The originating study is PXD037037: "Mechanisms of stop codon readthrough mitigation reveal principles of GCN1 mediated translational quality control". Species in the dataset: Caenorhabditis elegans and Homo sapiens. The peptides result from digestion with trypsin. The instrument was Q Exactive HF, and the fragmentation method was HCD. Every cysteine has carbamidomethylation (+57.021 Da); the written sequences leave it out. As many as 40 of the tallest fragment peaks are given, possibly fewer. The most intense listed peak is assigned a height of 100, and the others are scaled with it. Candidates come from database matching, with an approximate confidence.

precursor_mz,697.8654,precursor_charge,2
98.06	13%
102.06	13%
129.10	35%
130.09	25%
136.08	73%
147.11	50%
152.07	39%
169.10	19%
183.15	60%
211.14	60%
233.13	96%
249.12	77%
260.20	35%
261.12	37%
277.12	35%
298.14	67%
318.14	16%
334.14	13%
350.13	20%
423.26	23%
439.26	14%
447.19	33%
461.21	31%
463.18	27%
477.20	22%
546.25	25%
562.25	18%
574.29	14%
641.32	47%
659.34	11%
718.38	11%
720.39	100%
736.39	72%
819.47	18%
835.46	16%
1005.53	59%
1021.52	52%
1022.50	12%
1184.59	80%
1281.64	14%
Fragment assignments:
ion	m/z
y1	147.11
y2	260.20
y3	423.26
y6	736.39
y7	835.46
y9	1021.52
y10	1184.59
y11	1281.64
y11++	641.32
b2	211.14
b6	659.34
y1-H2O	129.10
y1-NH3	130.09
y6-H2O	718.38
a2	183.15
int(PY-CO)	233.13
int(PY)	261.12
int(PYG)	318.14
int(YGE)	350.13
int(PYGE)	447.19
int(P[Oxidation]AEY)	477.20
int(PYGEV)	546.25
imm E	102.06
imm Y	136.08
Best match: IPYGEVP[Oxidation]AEYLK
Probability correct: 70%
Neutral mass: 1393.716 Da